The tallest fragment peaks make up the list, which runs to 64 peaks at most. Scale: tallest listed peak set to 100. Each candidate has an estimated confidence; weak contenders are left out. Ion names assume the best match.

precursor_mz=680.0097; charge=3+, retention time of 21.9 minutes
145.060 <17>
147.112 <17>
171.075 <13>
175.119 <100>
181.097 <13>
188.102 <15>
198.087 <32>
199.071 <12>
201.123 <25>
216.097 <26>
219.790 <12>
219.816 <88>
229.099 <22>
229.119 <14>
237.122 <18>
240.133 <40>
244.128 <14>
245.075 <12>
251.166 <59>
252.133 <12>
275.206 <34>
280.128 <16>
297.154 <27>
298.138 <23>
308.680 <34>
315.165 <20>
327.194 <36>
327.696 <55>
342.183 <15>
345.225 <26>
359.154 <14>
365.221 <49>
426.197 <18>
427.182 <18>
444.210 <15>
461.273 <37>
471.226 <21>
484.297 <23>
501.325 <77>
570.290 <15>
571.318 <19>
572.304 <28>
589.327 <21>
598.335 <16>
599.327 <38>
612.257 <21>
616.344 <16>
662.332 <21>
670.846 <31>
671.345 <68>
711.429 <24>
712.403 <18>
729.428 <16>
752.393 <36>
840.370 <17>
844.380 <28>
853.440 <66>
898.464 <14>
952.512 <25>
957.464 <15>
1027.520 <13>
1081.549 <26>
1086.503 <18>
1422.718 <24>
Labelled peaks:
mz,ion
147.112,y1
275.206,y2
461.273,y4
589.327,y5
752.393,y6
853.440,y7
952.512,y8
1081.549,y9
1422.718,y12
145.060,b2
244.128,b3
359.154,b4
844.380,b8
957.464,b9
1086.503,b10
571.318,y5-H2O
572.304,y5-NH3
297.154,internal GEK-H2O
315.165,internal GEK
342.183,internal PMI
471.226,internal PMIE
570.290,internal PMIEV
671.345,internal PMIEVT
Putative IDs: {"SGVDEKPMIEVTYQGEKK": "99%"}
Precursor mass error: -0.8 ppm | Cleavages seen: 13 of 17 | Organism: Plasmodium falciparum | Order not fixed by the main ion series: S1-G2, E5-K6, P7-M8, G15-E16

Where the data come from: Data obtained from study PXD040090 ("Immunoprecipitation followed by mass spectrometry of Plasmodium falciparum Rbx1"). Biological source: Plasmodium falciparum 3D7. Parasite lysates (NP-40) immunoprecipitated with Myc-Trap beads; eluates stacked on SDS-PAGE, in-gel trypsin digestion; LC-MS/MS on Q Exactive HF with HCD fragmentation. The sample: genotype: episomal PfRbx1-myc expression; treatment: Myc-Trap immunoprecipitation; extract: anti-Myc immunoprecipitate eluate. The digestion used trypsin. Fragmentation: HCD; instrument: Q Exactive HF.